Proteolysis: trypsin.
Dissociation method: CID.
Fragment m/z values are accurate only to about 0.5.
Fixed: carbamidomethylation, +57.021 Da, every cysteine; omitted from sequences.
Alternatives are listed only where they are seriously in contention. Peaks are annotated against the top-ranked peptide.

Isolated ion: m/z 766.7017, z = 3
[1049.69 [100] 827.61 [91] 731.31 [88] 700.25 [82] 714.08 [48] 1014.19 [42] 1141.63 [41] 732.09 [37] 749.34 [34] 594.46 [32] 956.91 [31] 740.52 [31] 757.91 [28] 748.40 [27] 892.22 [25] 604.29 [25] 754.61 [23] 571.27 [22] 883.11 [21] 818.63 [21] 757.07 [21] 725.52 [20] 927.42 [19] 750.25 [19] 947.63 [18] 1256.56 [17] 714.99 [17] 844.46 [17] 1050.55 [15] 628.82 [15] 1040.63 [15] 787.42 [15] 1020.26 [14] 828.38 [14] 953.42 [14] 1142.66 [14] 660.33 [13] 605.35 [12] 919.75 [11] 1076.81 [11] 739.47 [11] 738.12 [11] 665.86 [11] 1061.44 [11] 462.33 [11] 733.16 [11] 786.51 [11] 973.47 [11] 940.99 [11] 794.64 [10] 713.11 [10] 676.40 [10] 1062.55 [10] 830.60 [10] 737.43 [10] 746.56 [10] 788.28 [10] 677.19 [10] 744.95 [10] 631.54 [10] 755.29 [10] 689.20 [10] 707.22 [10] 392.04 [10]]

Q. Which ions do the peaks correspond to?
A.
m/z 786.51: y6
m/z 462.33: y7 2+
m/z 714.08: y11 2+
m/z 827.61: y13 2+
m/z 892.22: y14 2+
m/z 956.91: y15 2+
m/z 1014.19: y16 2+
m/z 1049.69: y17 2+
m/z 700.25: y17 3+
m/z 757.07: b13 2+
m/z 830.60: b14 2+
m/z 1020.26: b17 2+
m/z 1076.81: b18 2+

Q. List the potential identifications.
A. SLADEEPEKFQTHFSEYIK
Estimated confidence: 99%

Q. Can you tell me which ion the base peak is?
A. m/z 1049.69 is due to y17 2+, that is, the last 17 residues (ADEEPEKFQTHFSEYIK), charge 2+.

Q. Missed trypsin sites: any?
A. The enzyme failed to cut after K9, giving a count of 1.

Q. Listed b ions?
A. b13, b14, b17 and b18.